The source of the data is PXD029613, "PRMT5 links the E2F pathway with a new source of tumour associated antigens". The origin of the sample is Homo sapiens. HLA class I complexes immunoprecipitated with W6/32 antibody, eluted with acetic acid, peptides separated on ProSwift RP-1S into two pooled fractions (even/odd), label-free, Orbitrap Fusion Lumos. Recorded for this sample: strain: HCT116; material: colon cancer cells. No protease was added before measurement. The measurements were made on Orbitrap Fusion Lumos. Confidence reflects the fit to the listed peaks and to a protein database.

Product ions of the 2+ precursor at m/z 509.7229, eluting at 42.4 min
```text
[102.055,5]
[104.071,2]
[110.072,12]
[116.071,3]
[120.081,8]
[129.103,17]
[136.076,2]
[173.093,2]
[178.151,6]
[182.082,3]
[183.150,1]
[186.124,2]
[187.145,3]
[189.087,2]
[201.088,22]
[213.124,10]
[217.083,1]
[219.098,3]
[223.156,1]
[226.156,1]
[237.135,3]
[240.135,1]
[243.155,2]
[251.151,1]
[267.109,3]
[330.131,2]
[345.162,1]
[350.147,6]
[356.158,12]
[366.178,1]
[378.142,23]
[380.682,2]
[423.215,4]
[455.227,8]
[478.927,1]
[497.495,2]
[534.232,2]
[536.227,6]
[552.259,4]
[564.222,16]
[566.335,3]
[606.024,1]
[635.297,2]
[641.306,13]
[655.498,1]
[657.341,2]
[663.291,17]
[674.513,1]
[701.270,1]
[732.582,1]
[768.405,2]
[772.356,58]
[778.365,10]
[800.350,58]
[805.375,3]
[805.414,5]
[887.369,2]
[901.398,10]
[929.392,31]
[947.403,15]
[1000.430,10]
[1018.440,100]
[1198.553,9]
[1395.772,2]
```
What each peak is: 219.098 y2, 356.158 y3, 455.227 y4, 641.306 y5, 778.365 y6, 378.142 b3, 564.222 b4, 663.291 b5, 800.350 b6, 929.392 b7, 201.088 y2-H2O, 380.682 y6-H2O^2, 350.147 a3, 536.227 a4, 635.297 a5, 772.356 a6, 901.398 a7, 1018.440 prec, 237.135 internal-VH, 267.109 internal-EH, 366.178 internal-VHE, 423.215 internal-HWV, 552.259 internal-EHWV, 102.055 E immonium, 110.072 H immonium
Peptide: (pyro)-QEHWVHEA
Match probability: 0.99
Could also be: n/a
Mods: cyclisation to pyroglutamate on the N-terminus
Calculated monoisotopic mass: 1017.4304 Da
Explained intensity: 76%
Bonds covered: 6 of 7
Protein: Retinoic acid-induced protein 1 (RAI1, Q7Z5J4)
Species: Homo sapiens
Precursor neutral mass: 1017.431 Da